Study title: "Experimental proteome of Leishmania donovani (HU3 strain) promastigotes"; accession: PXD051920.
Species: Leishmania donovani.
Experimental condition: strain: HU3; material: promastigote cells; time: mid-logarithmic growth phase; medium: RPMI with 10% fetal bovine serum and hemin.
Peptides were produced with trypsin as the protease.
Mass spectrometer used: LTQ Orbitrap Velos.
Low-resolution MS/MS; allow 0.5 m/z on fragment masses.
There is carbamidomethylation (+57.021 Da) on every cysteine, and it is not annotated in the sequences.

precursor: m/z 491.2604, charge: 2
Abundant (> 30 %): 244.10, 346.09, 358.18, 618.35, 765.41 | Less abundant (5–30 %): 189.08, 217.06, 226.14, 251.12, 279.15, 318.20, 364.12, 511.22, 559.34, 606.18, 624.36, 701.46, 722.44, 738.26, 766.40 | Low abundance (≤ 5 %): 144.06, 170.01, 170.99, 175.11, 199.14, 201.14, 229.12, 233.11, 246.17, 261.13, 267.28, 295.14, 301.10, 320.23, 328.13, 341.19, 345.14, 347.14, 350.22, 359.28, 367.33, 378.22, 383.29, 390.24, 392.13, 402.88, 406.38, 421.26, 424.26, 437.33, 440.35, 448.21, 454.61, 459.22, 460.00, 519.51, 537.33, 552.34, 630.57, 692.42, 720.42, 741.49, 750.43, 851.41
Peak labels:
- a2, 189.08
- b2-H2O, 199.14
- b2, 217.06
- y2-H2O, 226.14
- y2, 244.10
- y3-NH3, 341.19
- b3-H2O, 346.09
- y3, 358.18
- y3 13C, 359.28
- b3, 364.12
- b4, 511.22
- b5-H2O, 606.18
- y5, 618.35
- b5, 624.36
- b6, 738.26
- y6, 765.41
- y6 13C, 766.40
Peptide call: DTFFINPK (high)
Formula: C47H68N10O13 | Precursor error: +9.7 ppm | Cleavages seen: 5 of 7 | Neutral mass: 980.506 Da